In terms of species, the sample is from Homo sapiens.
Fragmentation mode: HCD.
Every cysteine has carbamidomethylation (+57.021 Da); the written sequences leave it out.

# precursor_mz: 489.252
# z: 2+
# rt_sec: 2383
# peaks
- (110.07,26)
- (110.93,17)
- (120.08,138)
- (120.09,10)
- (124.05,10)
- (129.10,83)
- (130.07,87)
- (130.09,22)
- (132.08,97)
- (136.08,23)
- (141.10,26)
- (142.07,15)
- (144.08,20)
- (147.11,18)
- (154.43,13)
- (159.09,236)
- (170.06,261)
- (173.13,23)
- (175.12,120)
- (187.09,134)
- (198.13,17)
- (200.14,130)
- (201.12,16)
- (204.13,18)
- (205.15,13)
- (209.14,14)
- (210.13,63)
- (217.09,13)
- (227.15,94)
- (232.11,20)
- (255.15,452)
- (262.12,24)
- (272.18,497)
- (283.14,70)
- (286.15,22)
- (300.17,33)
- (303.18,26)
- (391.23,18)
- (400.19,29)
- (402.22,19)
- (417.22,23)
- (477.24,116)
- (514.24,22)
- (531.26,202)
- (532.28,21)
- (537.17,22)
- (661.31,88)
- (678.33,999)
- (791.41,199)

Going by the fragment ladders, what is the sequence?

At charge 2+, a precursor m/z of 489.252 gives a neutral mass of 976.489 Da.

The y series is read from the C-terminus and starts from water plus a proton (19.018):
y1 175.12: +156.10 = R
y2 303.18: +128.06 = Q
y3 417.22: +114.04 = N
y4 531.26: +114.04 = N
y5 678.33: +147.07 = F
y6 791.41: +113.08 = L/I
From the final y ion to the full peptide (MH+): 186.09 = W

The peptide WIFNNQR is the match, with a theoretical mass of 976.488 Da. These steps cannot tell L from I.

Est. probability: 99%
Interpreted peaks: 120.08 imm(F) | 159.09 imm(W) | 175.12 y_1 | 262.12 int FN | 272.18 a_2 | 286.15 y_2-NH3 | 300.17 b_2 | 303.18 y_2 | 400.19 y_3-NH3 | 417.22 y_3 | 514.24 y_4-NH3 | 531.26 y_4 | 661.31 y_5-NH3 | 678.33 y_5 | 791.41 y_6